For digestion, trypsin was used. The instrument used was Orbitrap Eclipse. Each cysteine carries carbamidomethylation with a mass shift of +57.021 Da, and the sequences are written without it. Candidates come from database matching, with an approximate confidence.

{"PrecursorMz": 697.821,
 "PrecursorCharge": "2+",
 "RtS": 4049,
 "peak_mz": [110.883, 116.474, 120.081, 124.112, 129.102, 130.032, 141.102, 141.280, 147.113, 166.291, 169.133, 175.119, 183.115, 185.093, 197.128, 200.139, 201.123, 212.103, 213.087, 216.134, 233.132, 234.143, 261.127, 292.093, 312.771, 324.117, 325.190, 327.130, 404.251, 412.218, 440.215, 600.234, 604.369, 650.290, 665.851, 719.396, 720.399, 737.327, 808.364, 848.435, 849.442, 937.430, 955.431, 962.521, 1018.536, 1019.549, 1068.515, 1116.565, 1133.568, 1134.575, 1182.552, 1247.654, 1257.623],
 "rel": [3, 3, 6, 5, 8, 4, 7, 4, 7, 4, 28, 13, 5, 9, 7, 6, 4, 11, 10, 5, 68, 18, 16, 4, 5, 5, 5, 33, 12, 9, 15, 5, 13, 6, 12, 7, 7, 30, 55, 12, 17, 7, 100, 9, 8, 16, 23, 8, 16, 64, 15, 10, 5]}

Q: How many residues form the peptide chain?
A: A total of 12 residues.

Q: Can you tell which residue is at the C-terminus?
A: Arginine, written R.

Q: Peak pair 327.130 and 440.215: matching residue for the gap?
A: The distance between the peaks is 113.085, which fits the residue mass of leucine or isoleucine (L/I), 113.084.

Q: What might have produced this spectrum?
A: DPNLFASCSLDR
Est. probability: 99%

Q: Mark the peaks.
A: 955.431 = y8 | 808.364 = y7 | 327.130 = b3 | 737.327 = y6 | 1068.515 = y9 | 1182.552 = y10 | 440.215 = b4 | 175.119 = y1 | 212.103 = int(PN) | 213.087 = b2 | 412.218 = a4 | 185.093 = a2 | 937.430 = y8-H2O | 120.081 = immonium F | 650.290 = y5 | 183.115 = int(SL-H2O) | 325.190 = int(PNL) | 201.123 = int(SL)

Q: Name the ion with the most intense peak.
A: The ion y8 gives the peak at m/z 955.431; it corresponds to the last 8 residues (FASCSLDR), charge 1+.

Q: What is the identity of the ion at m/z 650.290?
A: m/z 650.290: y5, the last 5 residues (CSLDR), charge 1+.